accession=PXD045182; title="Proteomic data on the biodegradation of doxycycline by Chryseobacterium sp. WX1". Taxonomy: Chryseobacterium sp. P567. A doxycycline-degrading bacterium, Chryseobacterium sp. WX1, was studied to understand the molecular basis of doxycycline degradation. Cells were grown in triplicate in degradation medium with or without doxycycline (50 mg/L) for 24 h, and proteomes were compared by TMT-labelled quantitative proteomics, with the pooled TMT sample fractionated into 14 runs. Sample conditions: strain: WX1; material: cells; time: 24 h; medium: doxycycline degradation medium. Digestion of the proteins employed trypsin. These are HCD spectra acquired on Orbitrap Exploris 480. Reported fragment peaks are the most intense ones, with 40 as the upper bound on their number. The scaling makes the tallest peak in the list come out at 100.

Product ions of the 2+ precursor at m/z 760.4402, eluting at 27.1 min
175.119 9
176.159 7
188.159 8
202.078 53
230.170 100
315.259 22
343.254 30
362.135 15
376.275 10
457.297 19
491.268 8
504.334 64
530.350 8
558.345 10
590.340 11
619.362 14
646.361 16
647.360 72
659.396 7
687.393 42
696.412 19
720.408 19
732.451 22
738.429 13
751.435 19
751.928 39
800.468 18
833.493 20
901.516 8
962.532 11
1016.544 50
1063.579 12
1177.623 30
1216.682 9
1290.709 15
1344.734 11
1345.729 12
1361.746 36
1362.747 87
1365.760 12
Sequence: [TMT6plex]-LNTELTN[Deamidated]K[TMT6plex]Q
Confidence: 0.99
Chemical formula: C60[13C]8H116N14[15N]2O22
Theoretical neutral mass: 1518.8659 Da
Intensity explained: 55%
Bond coverage: 7 of 8
Precursor neutral mass: 1518.866 Da
Assigned peaks: y2 = 504.334, y3 = 619.362, y4 = 720.408, y5 = 833.493, y6 = 962.532, y7 = 1063.579, y8 = 1177.623, b1 = 343.254, b2 = 457.297, b3 = 558.345, b4 = 687.393, b5 = 800.468, b6 = 901.516, b7 = 1016.544, a1 = 315.259, a3 = 530.350, a4 = 659.396, p-H2O²⁺ = 751.435, p-NH3²⁺ = 751.928, intact tag = 230.170